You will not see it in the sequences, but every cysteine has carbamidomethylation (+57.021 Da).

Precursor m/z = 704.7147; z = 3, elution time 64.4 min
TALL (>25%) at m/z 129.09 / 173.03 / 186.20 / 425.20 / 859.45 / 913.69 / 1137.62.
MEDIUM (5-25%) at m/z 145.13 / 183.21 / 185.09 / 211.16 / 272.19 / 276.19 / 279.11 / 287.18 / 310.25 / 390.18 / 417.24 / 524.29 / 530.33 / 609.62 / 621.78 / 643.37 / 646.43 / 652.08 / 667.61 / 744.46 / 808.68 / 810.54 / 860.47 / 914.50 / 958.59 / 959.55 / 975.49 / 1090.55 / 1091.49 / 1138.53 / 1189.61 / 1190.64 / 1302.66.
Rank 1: TGKPLVDVIVDEAEQKGTGR, probability 0.90
Chemical formula: C90H154N26O32
Error: +0.0 ppm
Measured neutral mass: 2111.122 Da
Fragment ions:
m/z 287.18: b3
m/z 390.18: y4
m/z 609.62: y17^3
m/z 646.43: y6
m/z 652.08: y12^2 or y18^3
m/z 808.68: y15^2
m/z 810.54: b8
m/z 913.69: y17^2
m/z 975.49: y9
m/z 1090.55: y10
m/z 1091.49: y10 iso1
m/z 1137.62: b11
m/z 1138.53: b11 iso1
m/z 1189.61: y11
m/z 1190.64: y11 iso1
m/z 1302.66: y12

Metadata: Sample species: Mycolicibacterium smegmatis. Sample conditions: material: whole cells; medium: Middlebrook 7H9; time: mid-exponential phase (OD600 0.8); genotype: nagA deletion mutant. Digestion enzyme: trypsin. The measurements were made on Orbitrap Fusion. Fragment m/z values are accurate only to about 0.5.